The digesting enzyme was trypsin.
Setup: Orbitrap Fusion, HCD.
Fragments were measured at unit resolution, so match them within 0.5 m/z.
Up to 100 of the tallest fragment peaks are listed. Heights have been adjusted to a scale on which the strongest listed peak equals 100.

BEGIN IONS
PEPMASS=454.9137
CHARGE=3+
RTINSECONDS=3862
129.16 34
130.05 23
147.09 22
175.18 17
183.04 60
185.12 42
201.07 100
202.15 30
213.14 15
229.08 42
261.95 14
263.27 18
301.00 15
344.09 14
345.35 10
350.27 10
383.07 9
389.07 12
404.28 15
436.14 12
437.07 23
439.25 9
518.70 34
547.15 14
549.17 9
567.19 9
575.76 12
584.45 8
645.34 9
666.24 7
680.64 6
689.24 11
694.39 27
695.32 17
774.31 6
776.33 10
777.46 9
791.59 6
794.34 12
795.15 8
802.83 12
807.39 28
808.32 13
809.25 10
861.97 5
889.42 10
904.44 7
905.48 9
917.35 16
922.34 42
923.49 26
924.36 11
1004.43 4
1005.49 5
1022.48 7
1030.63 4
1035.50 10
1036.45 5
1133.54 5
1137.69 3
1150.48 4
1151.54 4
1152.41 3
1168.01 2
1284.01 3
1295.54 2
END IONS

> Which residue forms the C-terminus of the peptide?
Lysine, i.e. K.

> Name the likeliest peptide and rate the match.
VLDLDLFREDK - 99%

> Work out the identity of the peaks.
{"y7": 922.34, "a2": 185.12, "y1-H2O": 129.16, "y8++": 518.70, "y6": 807.39, "y5": 694.39, "y7 isotope": 923.49, "y1": 147.09, "y6++": 404.28, "b2": 213.14, "y4": 547.15, "y2": 261.95, "y6 isotope": 808.32, "y9++": 575.76, "y8": 1035.50, "y7-H2O": 904.44, "y8 isotope": 1036.45, "y9-NH3": 1133.54, "y9": 1150.48}

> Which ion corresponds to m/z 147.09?
The ion y1 accounts for m/z 147.09: the last residue (K), charge 1+.